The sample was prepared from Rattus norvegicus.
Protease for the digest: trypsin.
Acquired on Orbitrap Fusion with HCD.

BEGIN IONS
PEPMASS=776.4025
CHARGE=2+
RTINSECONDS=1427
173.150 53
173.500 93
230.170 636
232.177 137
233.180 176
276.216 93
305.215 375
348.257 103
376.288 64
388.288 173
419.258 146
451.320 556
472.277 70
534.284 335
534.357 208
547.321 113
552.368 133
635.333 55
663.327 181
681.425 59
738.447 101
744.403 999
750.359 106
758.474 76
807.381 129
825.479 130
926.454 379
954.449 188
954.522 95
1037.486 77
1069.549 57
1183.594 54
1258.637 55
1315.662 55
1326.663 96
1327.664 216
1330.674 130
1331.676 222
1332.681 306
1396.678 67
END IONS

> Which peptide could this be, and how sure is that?
1. (tmtpro)-NDESGFM(ox)K(tmtpro) | high, 99%

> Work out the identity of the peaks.
744.40 = parent-CH4SO²⁺, 451.32 = y1, 926.45 = a6, 305.22 = tag ion, 534.28 = b2, 534.36 = y2-CH4SO, 954.45 = b6, 663.33 = b3, 419.26 = b1, 825.48 = y5-CH4SO, 807.38 = b5, 750.36 = b4, 738.45 = y4-CH4SO, 954.52 = y6-CH4SO, 1037.49 = b7-CH4SO, 681.43 = y3-CH4SO, 1069.55 = y7-CH4SO, 635.33 = a3